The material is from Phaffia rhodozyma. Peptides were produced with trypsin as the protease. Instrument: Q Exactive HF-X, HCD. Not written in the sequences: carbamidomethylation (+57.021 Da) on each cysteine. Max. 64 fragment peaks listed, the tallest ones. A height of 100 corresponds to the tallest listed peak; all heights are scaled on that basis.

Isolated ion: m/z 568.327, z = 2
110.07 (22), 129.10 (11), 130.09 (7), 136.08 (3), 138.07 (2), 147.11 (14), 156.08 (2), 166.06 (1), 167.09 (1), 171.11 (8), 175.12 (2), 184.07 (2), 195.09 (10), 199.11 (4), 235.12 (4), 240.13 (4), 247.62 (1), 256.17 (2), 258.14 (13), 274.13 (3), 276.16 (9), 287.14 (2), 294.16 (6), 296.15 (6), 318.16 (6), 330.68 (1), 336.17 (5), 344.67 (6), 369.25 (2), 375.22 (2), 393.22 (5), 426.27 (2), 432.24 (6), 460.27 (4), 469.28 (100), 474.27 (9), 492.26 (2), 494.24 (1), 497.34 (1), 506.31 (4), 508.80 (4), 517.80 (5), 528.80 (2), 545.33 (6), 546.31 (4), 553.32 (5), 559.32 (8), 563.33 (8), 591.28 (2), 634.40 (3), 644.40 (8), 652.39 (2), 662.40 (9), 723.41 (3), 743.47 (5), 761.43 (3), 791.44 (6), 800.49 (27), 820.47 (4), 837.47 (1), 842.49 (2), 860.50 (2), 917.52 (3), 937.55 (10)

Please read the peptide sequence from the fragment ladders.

Precursor m/z 568.327 at 2+ works out to 1134.639 Da neutral mass.

Start at 19.018 (water plus a proton) and follow the y series from the C-terminus:
y1 147.11: +128.09 = K
y2 276.16: +129.05 = E
y3 375.22: +99.06 = V
y4 432.24: +57.02 = G
y5 545.33: +113.09 = L/I
y6 644.40: +99.07 = V
y7 743.47: +99.07 = V
y8 800.49: +57.02 = G
y9 937.55: +137.06 = H
Delta mass, final y ion to intact peptide (MH+): 198.10 = a gap, perhaps P + T

We read the b series from the N-terminus, starting from a proton (1.007):
b2 199.11: +198.10 = a gap, perhaps P + T
b3 336.17: +137.06 = H
b ion 492.26: +156.09 = a gap, perhaps R, or G + V
b ion 761.43: +269.17 = a gap, perhaps L/I + R
b ion 860.50: +99.07 = V
From the final b ion to the full peptide (MH+, water subtracted): 257.14 = a gap, perhaps A + W, or E + K, or R + T

Reading, N- to C-terminus: [gap 198.10]HGVVLGVEK (unresolved stretches are given as masses). Leu and Ile weigh the same, so both are written L.

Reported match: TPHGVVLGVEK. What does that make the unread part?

198.10 = TP (calculated 198.100)
Peptide mass: 1134.640 Da (calculated).

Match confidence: 0.99
Labelled peaks: y1 (147.11), y2 (276.16), y3 (375.22), y4 (432.24), y5 (545.33), y6 (644.40), y7 (743.47), y8 (800.49), y9 (937.55), y9++ (469.28), y10++ (517.80), b2 (199.11), b3 (336.17), b5 (492.26), b8 (761.43), b9 (860.50), y1-H2O (129.10), y1-NH3 (130.09), y2-H2O (258.14), y9-H2O++ (460.27), y10-H2O++ (508.80), b3-H2O (318.16), b9-H2O (842.49), a2 (171.11), parent-H2O++ (559.32), internal HG-CO (167.09), internal HG (195.09), internal PH (235.12), internal GVV (256.17), internal HGV (294.16), internal GVVL (369.25), internal HGVV (393.22), imm. H (110.07)